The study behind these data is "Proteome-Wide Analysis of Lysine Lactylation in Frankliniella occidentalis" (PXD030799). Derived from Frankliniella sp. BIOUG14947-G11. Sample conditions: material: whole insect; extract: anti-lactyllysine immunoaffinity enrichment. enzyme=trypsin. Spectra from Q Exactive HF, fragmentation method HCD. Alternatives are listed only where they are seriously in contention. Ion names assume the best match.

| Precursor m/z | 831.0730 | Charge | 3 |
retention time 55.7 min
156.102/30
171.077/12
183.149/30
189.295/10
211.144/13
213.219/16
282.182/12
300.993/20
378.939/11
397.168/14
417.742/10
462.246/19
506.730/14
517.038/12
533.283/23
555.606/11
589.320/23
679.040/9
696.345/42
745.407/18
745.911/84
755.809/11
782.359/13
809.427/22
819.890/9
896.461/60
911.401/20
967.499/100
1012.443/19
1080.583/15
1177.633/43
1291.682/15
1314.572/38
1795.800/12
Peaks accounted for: [(183.149, "int. PI-CO"), (211.144, "int. PI"), (282.182, "int. PIA"), (397.168, "b3"), (462.246, "y3"), (506.730, "b8 2+"), (533.283, "y4"), (589.320, "y10 2+"), (696.345, "y5"), (782.359, "b6"), (809.427, "y6"), (896.461, "y7"), (911.401, "b7"), (967.499, "y8"), (1012.443, "b8"), (1080.583, "y9"), (1177.633, "y10"), (1291.682, "y11"), (1314.572, "b11")]
First choice: MHQQGK[Lactyl]ETSTNPIASIYAWTR
Estimated probability: 90%
Elemental formula: C108H167N31O35S | Theoretical neutral mass: 2490.1962 Da | Error: +0.4 ppm | Share of listed intensity explained: 66% | Bonds covered: 13 of 20 | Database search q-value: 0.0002 | Protein match: Isocitrate dehydrogenase [NADP] (LOC113202450, A0A6J1RVT2) | Residues: 316-336 | Precursor neutral mass: 2490.197 Da | Residues the ladder does not order: M1-Q3, Q4-K6, S9-T10, W19-R21